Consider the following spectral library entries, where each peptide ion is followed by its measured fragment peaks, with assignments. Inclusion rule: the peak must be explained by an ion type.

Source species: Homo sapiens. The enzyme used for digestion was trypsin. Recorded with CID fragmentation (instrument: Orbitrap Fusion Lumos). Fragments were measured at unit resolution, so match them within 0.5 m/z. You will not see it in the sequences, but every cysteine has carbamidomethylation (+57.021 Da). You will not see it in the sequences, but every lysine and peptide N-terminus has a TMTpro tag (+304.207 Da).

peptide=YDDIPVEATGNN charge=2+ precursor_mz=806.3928
304.07 (9) <y3>;
405.23 (20) <y4>;
458.31 (7) <y5-H2O>;
468.33 (10) <b1>;
476.20 (19) <y5>;
583.35 (7) <b2>;
605.39 (21) <y6>;
698.41 (100) <b3>;
699.29 (25) <b3 isotope>;
783.42 (48) <a4 or y8-H2O>;
784.41 (57) <y8-NH3>;
785.36 (17) <y8-NH3 isotope>;
797.43 (47) <prec-H2O++>;
811.39 (44) <b4>;
812.40 (10) <b4 isotope>;
1007.61 (59) <b6>;
1008.61 (18) <b6 isotope>;
1136.58 (41) <b7>;
1144.57 (9) <y11>;
1207.65 (48) <b8>;
1208.63 (20) <b8 isotope>;
1308.65 (32) <b9>;
1309.66 (10) <b9 isotope>;
1365.65 (11) <b10>
Certainty: 99%

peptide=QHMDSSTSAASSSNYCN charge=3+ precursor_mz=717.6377
293.14 (12) <y2>;
452.26 (4) <b5++>;
456.21 (8) <y3>;
495.79 (5) <b6++>;
546.35 (8) <b7++>;
570.26 (9) <y4>;
589.93 (16) <b8++>;
616.39 (26) <b9-H2O++>;
625.34 (24) <b9++>;
657.28 (18) <y5>;
660.88 (100) <b10++>;
704.31 (39) <b11++>;
738.89 (19) <b12-H2O++>;
744.29 (28) <y6>;
745.26 (8) <y6 isotope>;
747.93 (10) <b12++>;
791.48 (11) <b13++>;
831.36 (46) <y7>;
832.37 (12) <y7 isotope>;
848.49 (16) <b14++>;
902.41 (21) <y8>;
920.91 (5) <b15-H2O++>;
929.96 (62) <b15++>;
973.41 (7) <y9>;
1009.97 (47) <b16++>;
1060.41 (6) <y10>
Certainty: 98%